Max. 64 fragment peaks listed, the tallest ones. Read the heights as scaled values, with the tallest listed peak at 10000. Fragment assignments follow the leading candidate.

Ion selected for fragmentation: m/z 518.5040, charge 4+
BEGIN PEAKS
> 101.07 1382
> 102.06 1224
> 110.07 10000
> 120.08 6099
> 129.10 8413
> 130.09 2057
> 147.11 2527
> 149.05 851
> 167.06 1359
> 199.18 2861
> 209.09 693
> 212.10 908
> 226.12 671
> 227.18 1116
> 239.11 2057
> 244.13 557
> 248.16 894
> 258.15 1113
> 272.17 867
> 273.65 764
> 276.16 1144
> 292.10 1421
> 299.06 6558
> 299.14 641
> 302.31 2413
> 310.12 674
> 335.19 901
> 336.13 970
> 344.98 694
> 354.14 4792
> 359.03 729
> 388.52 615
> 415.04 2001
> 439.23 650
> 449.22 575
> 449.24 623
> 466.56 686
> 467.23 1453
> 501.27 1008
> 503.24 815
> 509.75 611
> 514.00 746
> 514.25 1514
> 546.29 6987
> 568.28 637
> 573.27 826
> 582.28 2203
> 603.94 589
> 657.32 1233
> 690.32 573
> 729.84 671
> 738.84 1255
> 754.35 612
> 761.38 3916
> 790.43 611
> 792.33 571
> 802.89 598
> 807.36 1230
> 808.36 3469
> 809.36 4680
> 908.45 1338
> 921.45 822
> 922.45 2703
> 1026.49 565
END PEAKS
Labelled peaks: {"147.11": "y1 +K", "248.16": "y2 +T", "335.19": "y3 +S", "449.24": "y4 +N", "546.29": "y5 +P", "273.65": "y5^2", "761.38": "y7 +SQ", "908.45": "y8 +F", "738.84": "y13^2", "802.89": "y14^2 +K", "239.11": "b2 +HT", "354.14": "b3 +D", "467.23": "b4 +I", "1026.49": "b9", "582.28": "b10^2 +H", "388.52": "b10^3", "466.56": "b12^3 +FS", "129.10": "y1-H2O", "130.09": "y1-NH3", "657.32": "y6-NH3", "729.84": "y13-H2O^2", "336.13": "b3-H2O", "449.22": "b4-H2O", "573.27": "b10-H2O^2", "690.32": "b12-H2O^2", "754.35": "b13-H2O^2", "439.23": "a4", "514.00": "prec-H2O^4", "514.25": "prec-NH3^4", "212.10": "internal PN", "226.12": "internal QP", "258.15": "internal KE", "299.14": "internal PNS", "101.07": "imm(Q)", "102.06": "imm(E)", "110.07": "imm(H)", "120.08": "imm(F)"}
Candidates:
  HTDIKENSTHFSQPNSTK 99%
Modified residues: none; Theoretical neutral mass: 2069.9766 Da; Precursor mass error: +4.9 ppm; Intensity explained: 64%; Bond coverage: 13 of 17; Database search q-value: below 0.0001; Protein's organism: Bos taurus; Order taken from the database: H1-T2, E6-T9

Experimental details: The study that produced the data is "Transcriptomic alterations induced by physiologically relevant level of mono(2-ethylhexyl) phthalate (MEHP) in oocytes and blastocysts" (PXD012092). Organism of origin: Bos taurus. The study tests whether a physiologically relevant residual level of MEHP (20 nM) during in vitro maturation of bovine oocytes alters the oocytes and the blastocysts derived from them. The oocytes were matured with or without MEHP for 22 h, and a feasibility proteomic comparison was made on pools of 200 mature oocytes per group (control and MEHP). Sample conditions: material: in vitro matured oocytes (pool of 200). Digestion enzyme: trypsin. The mass spectrometer was Q Exactive.